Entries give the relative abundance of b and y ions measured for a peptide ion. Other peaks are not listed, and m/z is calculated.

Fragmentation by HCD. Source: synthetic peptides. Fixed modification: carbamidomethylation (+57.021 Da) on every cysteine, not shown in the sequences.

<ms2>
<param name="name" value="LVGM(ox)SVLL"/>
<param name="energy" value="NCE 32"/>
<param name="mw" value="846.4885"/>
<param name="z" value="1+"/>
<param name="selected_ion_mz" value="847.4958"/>
<peakList>
  <peak x="213.16" rel="40" label="b(2)"/>
  <peak x="245.19" rel="25" label="y(2)"/>
  <peak x="270.18" rel="100" label="b(3)"/>
  <peak x="417.22" rel="76" label="b(4)"/>
  <peak x="504.25" rel="97" label="b(5)"/>
  <peak x="603.32" rel="93" label="b(6)"/>
  <peak x="716.40" rel="21" label="b(7)"/>
</peakList>
</ms2>

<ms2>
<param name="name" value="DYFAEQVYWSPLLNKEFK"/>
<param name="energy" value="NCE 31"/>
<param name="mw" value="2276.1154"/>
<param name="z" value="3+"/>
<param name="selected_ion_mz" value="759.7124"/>
<peakList>
  <peak x="147.11" rel="11" label="y(1)"/>
  <peak x="279.10" rel="100" label="b(2)"/>
  <peak x="294.18" rel="23" label="y(2)"/>
  <peak x="423.22" rel="6" label="y(3)"/>
  <peak x="426.17" rel="37" label="b(3)"/>
  <peak x="494.79" rel="17" label="y(8)^2+"/>
  <peak x="497.20" rel="9" label="b(4)"/>
  <peak x="538.31" rel="11" label="y(9)^2+"/>
  <peak x="551.32" rel="11" label="y(4)"/>
  <peak x="626.25" rel="3" label="b(5)"/>
  <peak x="631.35" rel="9" label="y(10)^2+"/>
  <peak x="665.36" rel="23" label="y(5)"/>
  <peak x="712.88" rel="17" label="y(11)^2+"/>
  <peak x="762.42" rel="17" label="y(12)^2+"/>
  <peak x="778.45" rel="17" label="y(6)"/>
  <peak x="826.45" rel="9" label="y(13)^2+"/>
  <peak x="853.37" rel="3" label="b(7)"/>
  <peak x="890.97" rel="14" label="y(14)^2+"/>
  <peak x="926.49" rel="23" label="y(15)^2+"/>
  <peak x="988.58" rel="74" label="y(8)"/>
  <peak x="1000.02" rel="20" label="y(16)^2+"/>
  <peak x="1075.61" rel="63" label="y(9)"/>
  <peak x="1261.69" rel="37" label="y(10)"/>
  <peak x="1424.76" rel="29" label="y(11)"/>
  <peak x="1523.83" rel="6" label="y(12)"/>
</peakList>
</ms2>

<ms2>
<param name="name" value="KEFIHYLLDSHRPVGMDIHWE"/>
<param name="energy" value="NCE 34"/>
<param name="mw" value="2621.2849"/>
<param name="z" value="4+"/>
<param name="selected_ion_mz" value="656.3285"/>
<peakList>
  <peak x="148.06" rel="39" label="y(1)"/>
  <peak x="258.14" rel="14" label="b(2)"/>
  <peak x="328.18" rel="57" label="b(5)^2+"/>
  <peak x="334.14" rel="70" label="y(2)"/>
  <peak x="405.21" rel="10" label="b(3)"/>
  <peak x="409.71" rel="42" label="b(6)^2+"/>
  <peak x="466.26" rel="17" label="b(7)^2+"/>
  <peak x="471.20" rel="58" label="y(3)"/>
  <peak x="518.30" rel="36" label="b(4)"/>
  <peak x="522.80" rel="5" label="b(8)^2+"/>
  <peak x="584.28" rel="35" label="y(4)"/>
  <peak x="602.30" rel="5" label="y(15)^3+"/>
  <peak x="620.30" rel="5" label="y(10)^2+"/>
  <peak x="655.36" rel="100" label="b(5)"/>
  <peak x="680.34" rel="49" label="b(17)^3+"/>
  <peak x="688.83" rel="10" label="y(11)^2+"/>
  <peak x="702.34" rel="20" label="y(17)^3+"/>
  <peak x="732.35" rel="39" label="y(12)^2+"/>
  <peak x="789.06" rel="7" label="y(19)^3+"/>
  <peak x="789.86" rel="37" label="y(13)^2+"/>
  <peak x="818.42" rel="46" label="b(6)"/>
  <peak x="818.93" rel="10" label="b(13)^2+"/>
  <peak x="832.07" rel="17" label="y(20)^3+"/>
  <peak x="846.40" rel="49" label="y(14)^2+"/>
  <peak x="902.94" rel="31" label="y(15)^2+"/>
  <peak x="931.50" rel="11" label="b(7)"/>
  <peak x="984.48" rel="25" label="y(16)^2+"/>
  <peak x="1020.01" rel="62" label="b(17)^2+"/>
  <peak x="1053.00" rel="8" label="y(17)^2+"/>
  <peak x="1076.55" rel="21" label="b(18)^2+"/>
  <peak x="1083.49" rel="10" label="y(9)"/>
  <peak x="1159.61" rel="5" label="b(9)"/>
</peakList>
</ms2>

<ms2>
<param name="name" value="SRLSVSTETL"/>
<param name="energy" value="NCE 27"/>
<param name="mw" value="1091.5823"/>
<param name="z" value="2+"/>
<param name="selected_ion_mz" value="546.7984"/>
<peakList>
  <peak x="132.10" rel="20" label="y(1)"/>
  <peak x="233.15" rel="53" label="y(2)"/>
  <peak x="244.14" rel="2" label="b(2)"/>
  <peak x="362.19" rel="2" label="y(3)"/>
  <peak x="430.73" rel="3" label="b(8)^2+"/>
  <peak x="444.26" rel="4" label="b(4)"/>
  <peak x="463.24" rel="7" label="y(4)"/>
  <peak x="481.25" rel="15" label="b(9)^2+"/>
  <peak x="543.32" rel="20" label="b(5)"/>
  <peak x="630.36" rel="18" label="b(6)"/>
  <peak x="731.40" rel="26" label="b(7)"/>
  <peak x="860.45" rel="100" label="b(8)"/>
  <peak x="961.49" rel="28" label="b(9)"/>
</peakList>
</ms2>

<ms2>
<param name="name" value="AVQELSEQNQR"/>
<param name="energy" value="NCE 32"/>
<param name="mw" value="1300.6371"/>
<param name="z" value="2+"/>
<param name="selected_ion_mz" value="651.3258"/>
<peakList>
  <peak x="171.11" rel="19" label="b(2)"/>
  <peak x="175.12" rel="7" label="y(1)"/>
  <peak x="299.17" rel="23" label="b(3)"/>
  <peak x="303.18" rel="5" label="y(2)"/>
  <peak x="381.18" rel="3" label="y(6)^2+"/>
  <peak x="417.22" rel="13" label="y(3)"/>
  <peak x="428.21" rel="22" label="b(4)"/>
  <peak x="437.72" rel="3" label="y(7)^2+"/>
  <peak x="541.30" rel="3" label="b(5)"/>
  <peak x="545.28" rel="25" label="y(4)"/>
  <peak x="566.27" rel="2" label="y(9)^2+"/>
  <peak x="628.33" rel="1" label="b(6)"/>
  <peak x="674.32" rel="26" label="y(5)"/>
  <peak x="761.35" rel="100" label="y(6)"/>
  <peak x="874.44" rel="61" label="y(7)"/>
  <peak x="1003.48" rel="56" label="y(8)"/>
  <peak x="1131.54" rel="21" label="y(9)"/>
</peakList>
</ms2>

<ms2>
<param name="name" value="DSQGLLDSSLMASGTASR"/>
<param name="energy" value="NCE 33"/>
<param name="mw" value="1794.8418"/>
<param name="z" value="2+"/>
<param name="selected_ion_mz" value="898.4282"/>
<peakList>
  <peak x="175.12" rel="13" label="y(1)"/>
  <peak x="203.07" rel="8" label="b(2)"/>
  <peak x="262.15" rel="8" label="y(2)"/>
  <peak x="331.12" rel="7" label="b(3)"/>
  <peak x="333.19" rel="10" label="y(3)"/>
  <peak x="388.15" rel="64" label="b(4)"/>
  <peak x="434.24" rel="6" label="y(4)"/>
  <peak x="491.26" rel="20" label="y(5)"/>
  <peak x="501.23" rel="24" label="b(5)"/>
  <peak x="578.29" rel="35" label="y(6)"/>
  <peak x="614.31" rel="11" label="b(6)"/>
  <peak x="649.33" rel="47" label="y(7)"/>
  <peak x="780.37" rel="52" label="y(8)"/>
  <peak x="893.45" rel="29" label="y(9)"/>
  <peak x="980.48" rel="39" label="y(10)"/>
  <peak x="1067.52" rel="71" label="y(11)"/>
  <peak x="1182.54" rel="100" label="y(12)"/>
  <peak x="1295.63" rel="85" label="y(13)"/>
  <peak x="1408.71" rel="10" label="y(14)"/>
  <peak x="1465.73" rel="20" label="y(15)"/>
</peakList>
</ms2>

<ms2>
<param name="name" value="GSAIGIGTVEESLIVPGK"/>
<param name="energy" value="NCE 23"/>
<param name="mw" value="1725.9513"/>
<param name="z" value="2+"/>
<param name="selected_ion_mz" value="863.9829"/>
<peakList>
  <peak x="147.11" rel="1" label="y(1)"/>
  <peak x="204.13" rel="2" label="y(2)"/>
  <peak x="216.10" rel="2" label="b(3)"/>
  <peak x="301.19" rel="100" label="y(3)"/>
  <peak x="329.18" rel="7" label="b(4)"/>
  <peak x="386.20" rel="9" label="b(5)"/>
  <peak x="400.26" rel="26" label="y(4)"/>
  <peak x="499.29" rel="13" label="b(6)"/>
  <peak x="513.34" rel="4" label="y(5)"/>
  <peak x="556.31" rel="3" label="b(7)"/>
  <peak x="626.42" rel="2" label="y(6)"/>
  <peak x="657.36" rel="3" label="b(8)"/>
  <peak x="671.38" rel="2" label="y(13)^2+"/>
  <peak x="699.90" rel="4" label="y(14)^2+"/>
  <peak x="713.46" rel="2" label="y(7)"/>
  <peak x="756.43" rel="9" label="b(9)"/>
  <peak x="842.50" rel="3" label="y(8)"/>
  <peak x="885.47" rel="1" label="b(10)"/>
  <peak x="971.54" rel="12" label="y(9)"/>
  <peak x="1014.51" rel="2" label="b(11)"/>
  <peak x="1070.61" rel="6" label="y(10)"/>
  <peak x="1101.54" rel="1" label="b(12)"/>
  <peak x="1171.66" rel="6" label="y(11)"/>
  <peak x="1214.63" rel="2" label="b(13)"/>
  <peak x="1228.68" rel="31" label="y(12)"/>
  <peak x="1327.71" rel="8" label="b(14)"/>
  <peak x="1341.76" rel="4" label="y(13)"/>
  <peak x="1398.78" rel="13" label="y(14)"/>
  <peak x="1426.78" rel="20" label="b(15)"/>
</peakList>
</ms2>

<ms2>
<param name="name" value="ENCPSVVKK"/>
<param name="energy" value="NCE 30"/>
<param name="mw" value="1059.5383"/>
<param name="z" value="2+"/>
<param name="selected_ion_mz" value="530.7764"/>
<peakList>
  <peak x="147.11" rel="24" label="y(1)"/>
  <peak x="244.09" rel="13" label="b(2)"/>
  <peak x="275.21" rel="22" label="y(2)"/>
  <peak x="329.22" rel="4" label="y(6)^2+"/>
  <peak x="374.28" rel="14" label="y(3)"/>
  <peak x="404.12" rel="13" label="b(3)"/>
  <peak x="409.23" rel="18" label="y(7)^2+"/>
  <peak x="466.26" rel="5" label="y(8)^2+"/>
  <peak x="473.34" rel="5" label="y(4)"/>
  <peak x="560.38" rel="13" label="y(5)"/>
  <peak x="657.43" rel="100" label="y(6)"/>
  <peak x="817.46" rel="28" label="y(7)"/>
</peakList>
</ms2>

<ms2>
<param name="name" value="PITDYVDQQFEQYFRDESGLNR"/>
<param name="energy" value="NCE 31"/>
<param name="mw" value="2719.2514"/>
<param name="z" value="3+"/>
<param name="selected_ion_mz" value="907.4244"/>
<peakList>
  <peak x="175.12" rel="6" label="y(1)"/>
  <peak x="211.14" rel="34" label="b(2)"/>
  <peak x="312.19" rel="13" label="b(3)"/>
  <peak x="427.22" rel="22" label="b(4)"/>
  <peak x="459.27" rel="1" label="y(4)"/>
  <peak x="546.30" rel="8" label="y(5)"/>
  <peak x="547.27" rel="3" label="y(9)^2+"/>
  <peak x="590.28" rel="9" label="b(5)"/>
  <peak x="628.80" rel="3" label="y(10)^2+"/>
  <peak x="675.34" rel="10" label="y(6)"/>
  <peak x="689.35" rel="3" label="b(6)"/>
  <peak x="692.83" rel="9" label="y(11)^2+"/>
  <peak x="757.36" rel="5" label="y(12)^2+"/>
  <peak x="790.37" rel="4" label="y(7)"/>
  <peak x="804.38" rel="3" label="b(7)"/>
  <peak x="830.89" rel="10" label="y(13)^2+"/>
  <peak x="894.92" rel="11" label="y(14)^2+"/>
  <peak x="958.95" rel="42" label="y(15)^2+"/>
  <peak x="1016.46" rel="49" label="y(16)^2+"/>
  <peak x="1066.00" rel="34" label="y(17)^2+"/>
  <peak x="1147.53" rel="39" label="y(18)^2+"/>
  <peak x="1205.04" rel="25" label="y(19)^2+"/>
  <peak x="1255.56" rel="100" label="y(20)^2+"/>
  <peak x="1312.11" rel="14" label="y(21)^2+"/>
</peakList>
</ms2>